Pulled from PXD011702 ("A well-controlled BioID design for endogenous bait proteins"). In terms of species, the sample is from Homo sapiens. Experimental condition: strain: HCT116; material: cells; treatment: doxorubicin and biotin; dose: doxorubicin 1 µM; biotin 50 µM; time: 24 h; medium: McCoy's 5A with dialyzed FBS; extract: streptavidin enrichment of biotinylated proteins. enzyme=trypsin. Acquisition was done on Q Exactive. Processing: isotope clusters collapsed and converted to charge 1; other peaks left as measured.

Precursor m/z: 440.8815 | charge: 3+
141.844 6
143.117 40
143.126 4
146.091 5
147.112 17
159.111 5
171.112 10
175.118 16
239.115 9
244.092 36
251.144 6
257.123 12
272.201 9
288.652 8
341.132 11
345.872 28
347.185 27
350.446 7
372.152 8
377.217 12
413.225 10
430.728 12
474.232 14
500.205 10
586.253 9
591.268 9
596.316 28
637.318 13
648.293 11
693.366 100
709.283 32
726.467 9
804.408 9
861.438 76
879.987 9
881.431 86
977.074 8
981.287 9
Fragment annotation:
147.112 y1+
596.316 y5+
693.366 y6+
347.185 y6++
244.092 b3+
372.152 b4+
500.205 b5+
804.408 y7-NH3+
Putative peptide: GADQQQPPQHSK
Reliability: 0.99
Chemical formula: C54H85N19O20
Calculated mass: 1319.6218 Da
Precursor error: +0.6 ppm
Source protein: Roquin-1 (RC3H1, Q5TC82)
Location: 402-413
Protein's organism: Homo sapiens
Residues the ladder does not order: G1-D3, P8-S11